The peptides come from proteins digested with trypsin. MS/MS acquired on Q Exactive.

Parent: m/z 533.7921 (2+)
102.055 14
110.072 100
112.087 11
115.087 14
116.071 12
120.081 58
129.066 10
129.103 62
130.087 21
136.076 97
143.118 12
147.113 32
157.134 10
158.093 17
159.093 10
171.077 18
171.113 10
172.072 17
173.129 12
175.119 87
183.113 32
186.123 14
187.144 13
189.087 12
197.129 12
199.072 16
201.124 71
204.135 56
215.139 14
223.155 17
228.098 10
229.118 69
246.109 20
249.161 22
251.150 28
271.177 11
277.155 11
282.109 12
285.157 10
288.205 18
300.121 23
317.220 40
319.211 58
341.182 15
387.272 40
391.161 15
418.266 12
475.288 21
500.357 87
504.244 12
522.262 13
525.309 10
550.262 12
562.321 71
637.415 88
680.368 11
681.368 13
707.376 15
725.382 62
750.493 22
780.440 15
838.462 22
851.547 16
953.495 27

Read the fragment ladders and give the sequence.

Precursor: m/z 533.7921; charge: 2+; neutral mass: 1065.570 Da.

Series: y; read from: C-terminus; start: water plus a proton (19.018):
y1 147.113: +128.095 = K
y2 204.135: +57.022 = G
y3 317.220: +113.085 = L/I
y4 418.266: +101.046 = T
y5 475.288: +57.022 = G
y6 562.321: +87.033 = S
y7 725.382: +163.061 = Y
y8 838.462: +113.080 = L/I
y9 953.495: +115.033 = D
The whole peptide (MH+) lies 113.08 above the last y ion, matching L/I

IDIYSGTLGK is the matched peptide, and its calculated mass is 1065.571 Da. The steps do not tell L from I, so the letters chosen there are not shown by the ladders.

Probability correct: 99%
Ions assigned: 147.113 (y1) | 204.135 (y2) | 317.220 (y3) | 418.266 (y4) | 475.288 (y5) | 562.321 (y6) | 725.382 (y7) | 838.462 (y8) | 953.495 (y9) | 229.118 (b2) | 129.103 (y1-18) | 130.087 (y1-17) | 186.123 (y2-18) | 707.376 (y7-18) | 201.124 (a2) | 228.098 (internal-SGT-18) | 246.109 (internal-SGT) | 136.076 (immonium Y)